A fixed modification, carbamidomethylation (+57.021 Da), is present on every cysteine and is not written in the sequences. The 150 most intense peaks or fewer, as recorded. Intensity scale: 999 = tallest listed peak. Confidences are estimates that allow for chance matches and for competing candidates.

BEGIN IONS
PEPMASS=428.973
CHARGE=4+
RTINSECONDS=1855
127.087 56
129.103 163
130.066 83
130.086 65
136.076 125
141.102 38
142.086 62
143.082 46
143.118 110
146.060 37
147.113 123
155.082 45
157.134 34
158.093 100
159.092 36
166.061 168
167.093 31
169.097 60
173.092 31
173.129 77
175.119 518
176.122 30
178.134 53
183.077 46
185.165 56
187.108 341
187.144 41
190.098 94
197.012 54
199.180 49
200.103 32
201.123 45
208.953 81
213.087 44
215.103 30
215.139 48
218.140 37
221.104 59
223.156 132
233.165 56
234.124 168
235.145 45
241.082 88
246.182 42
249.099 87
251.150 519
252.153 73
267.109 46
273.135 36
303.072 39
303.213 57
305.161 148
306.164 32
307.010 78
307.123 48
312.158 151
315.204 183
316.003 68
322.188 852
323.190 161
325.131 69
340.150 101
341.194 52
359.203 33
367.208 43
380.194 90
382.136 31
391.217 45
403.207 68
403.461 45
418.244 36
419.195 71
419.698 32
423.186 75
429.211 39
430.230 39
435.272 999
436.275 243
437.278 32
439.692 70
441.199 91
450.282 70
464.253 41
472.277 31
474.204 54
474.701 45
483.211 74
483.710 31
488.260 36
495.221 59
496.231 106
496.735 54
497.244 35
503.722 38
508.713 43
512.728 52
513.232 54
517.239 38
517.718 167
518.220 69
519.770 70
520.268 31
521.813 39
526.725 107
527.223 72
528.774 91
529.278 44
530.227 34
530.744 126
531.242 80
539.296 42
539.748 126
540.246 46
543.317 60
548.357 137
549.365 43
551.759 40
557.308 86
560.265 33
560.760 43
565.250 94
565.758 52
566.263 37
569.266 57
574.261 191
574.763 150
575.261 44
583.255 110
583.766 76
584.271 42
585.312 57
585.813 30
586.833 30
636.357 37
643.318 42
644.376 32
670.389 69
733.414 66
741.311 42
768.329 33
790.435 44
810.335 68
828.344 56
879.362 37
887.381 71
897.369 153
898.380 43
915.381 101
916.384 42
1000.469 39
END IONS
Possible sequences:
1. LHEDERGPGSSLIFR | 99%
Matched intensity: 44%; Species: Homo sapiens; Observed mass: 1711.863 Da
Fragment matches:
mz,ion
435.272,y3
322.188,y2
251.150,b2
175.119,y1
436.275,y3 isotope
574.261,b11-H2O++
323.190,y2 isotope
574.763,b11-H2O++ isotope
305.161,y2-NH3
548.357,y4
223.156,a2
539.748,b10++
530.744,b10-H2O++
496.231,b9++
158.093,y1-NH3
380.194,b3
249.099,internal HE-H2O
531.242,b10-H2O++ isotope
173.129,internal SL-CO
252.153,b2 isotope
419.195,b7++
495.221,b4
127.087,internal GP-CO
496.735,b9++ isotope
540.246,b10++ isotope
267.109,internal HE
201.123,internal SL
155.082,internal GP
575.261,b11-H2O++ 2nd isotope
549.365,y4 isotope
218.140,y3++
418.244,y3-NH3
437.278,y3 2nd isotope
419.698,b7++ isotope
306.164,y2-NH3 isotope
382.136,internal HED
176.122,y1 isotope

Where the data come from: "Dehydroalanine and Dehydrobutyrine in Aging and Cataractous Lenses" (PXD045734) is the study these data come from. The analysed material came from Homo sapiens. Recorded for this sample: material: lens fiber cells; extract: urea-insoluble fraction. Digestion enzyme: trypsin. Instrument = Q Exactive; fragmentation = HCD.